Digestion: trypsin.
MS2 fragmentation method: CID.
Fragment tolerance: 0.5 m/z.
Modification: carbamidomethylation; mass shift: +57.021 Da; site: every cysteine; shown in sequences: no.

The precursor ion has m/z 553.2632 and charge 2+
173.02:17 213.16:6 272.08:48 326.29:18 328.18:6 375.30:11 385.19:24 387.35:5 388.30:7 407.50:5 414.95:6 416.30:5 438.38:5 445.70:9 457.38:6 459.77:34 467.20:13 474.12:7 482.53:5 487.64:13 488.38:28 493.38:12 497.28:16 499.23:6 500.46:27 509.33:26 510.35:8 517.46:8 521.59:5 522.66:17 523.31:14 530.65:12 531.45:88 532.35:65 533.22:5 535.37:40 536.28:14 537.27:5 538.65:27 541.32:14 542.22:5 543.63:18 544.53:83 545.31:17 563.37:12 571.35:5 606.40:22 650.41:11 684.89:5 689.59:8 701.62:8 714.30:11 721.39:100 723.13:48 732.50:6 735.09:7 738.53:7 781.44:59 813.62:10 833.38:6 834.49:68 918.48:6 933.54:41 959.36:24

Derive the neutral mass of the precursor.
The expression (m/z − 1.00728) × 2 evaluates to 1104.512 Da.

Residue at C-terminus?
Residue: lysine (K).

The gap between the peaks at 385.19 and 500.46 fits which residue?
With a residue mass of 115.03, aspartate (D) matches the gap of 115.27.

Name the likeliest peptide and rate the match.
1. [+43.0058]-EVLDACDIK, probability 0.90

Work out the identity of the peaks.
y6 721.39 | prec-H2O++ 544.53 | y7 834.49 | b2 272.08 | y8 933.54 | y4 535.37 | b4 500.46 | b3 385.19 | b8 959.36 | y5 606.40 | b1 173.02 | y4 isotope 536.28 | y3 375.30 | y4-H2O 517.46 | b5 571.35

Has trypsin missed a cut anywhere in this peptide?
Count: 0.

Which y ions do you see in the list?
y3, y4, y5, y6, y7 and y8.

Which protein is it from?
Malonyl CoA-acyl carrier protein transacylase (fabD, P71019), residues 214 to 222.

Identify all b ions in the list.
b1, b2, b3, b4, b5 and b8.